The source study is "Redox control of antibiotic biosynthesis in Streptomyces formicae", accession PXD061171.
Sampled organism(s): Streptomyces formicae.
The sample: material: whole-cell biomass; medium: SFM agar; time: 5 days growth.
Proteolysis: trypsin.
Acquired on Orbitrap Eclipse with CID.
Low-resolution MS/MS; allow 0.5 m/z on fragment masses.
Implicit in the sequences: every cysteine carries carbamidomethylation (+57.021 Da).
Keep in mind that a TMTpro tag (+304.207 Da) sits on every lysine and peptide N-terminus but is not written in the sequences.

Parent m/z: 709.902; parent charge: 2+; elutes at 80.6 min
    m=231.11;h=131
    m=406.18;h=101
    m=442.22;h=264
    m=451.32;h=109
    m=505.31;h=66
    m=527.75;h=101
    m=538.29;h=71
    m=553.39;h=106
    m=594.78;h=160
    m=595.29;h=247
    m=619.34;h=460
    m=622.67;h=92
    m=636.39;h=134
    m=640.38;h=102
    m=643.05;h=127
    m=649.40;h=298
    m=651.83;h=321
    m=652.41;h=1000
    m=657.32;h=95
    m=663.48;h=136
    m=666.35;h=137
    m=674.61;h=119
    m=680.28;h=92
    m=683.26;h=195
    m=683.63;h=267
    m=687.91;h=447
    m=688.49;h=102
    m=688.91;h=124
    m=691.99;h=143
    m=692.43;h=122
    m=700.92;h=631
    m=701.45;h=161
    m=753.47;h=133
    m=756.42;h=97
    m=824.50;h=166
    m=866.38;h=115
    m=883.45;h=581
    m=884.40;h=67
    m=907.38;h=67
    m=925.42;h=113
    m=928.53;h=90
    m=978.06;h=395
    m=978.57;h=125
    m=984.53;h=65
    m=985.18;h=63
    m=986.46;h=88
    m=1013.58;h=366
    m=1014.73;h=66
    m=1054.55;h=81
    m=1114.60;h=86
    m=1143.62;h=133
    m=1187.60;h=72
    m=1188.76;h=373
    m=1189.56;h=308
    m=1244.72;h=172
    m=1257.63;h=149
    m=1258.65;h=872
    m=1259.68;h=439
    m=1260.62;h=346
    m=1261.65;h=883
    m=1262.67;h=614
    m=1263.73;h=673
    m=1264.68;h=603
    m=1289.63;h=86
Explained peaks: 595.29 = y5, 666.35 = y6 +A, 866.38 = y8 +SL, 1013.58 = y9 +F, 406.18 = b1 +T, 553.39 = b2 +F, 640.38 = b3 +S, 753.47 = b4 +L, 824.50 = b5 +A, 925.42 = b6 +T, 1143.62 = b8 +FA, 1244.72 = b9 +T, 649.40 = y6-NH3, 907.38 = b6-H2O, 1054.55 = b7-H2O, 700.92 = precursor-H2O²⁺, 1014.73 = y9 M+1
What it could be:
1) TFSLATFATR	very strong
Mods: only the fixed ones | Elemental formula: C59[13C]7H104N14[15N]2O18 | Matched intensity: 20% | Bonds covered: 8 of 9 | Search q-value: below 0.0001 | Protein's organism: Streptomyces formicae | Precursor neutral mass: 1417.789 Da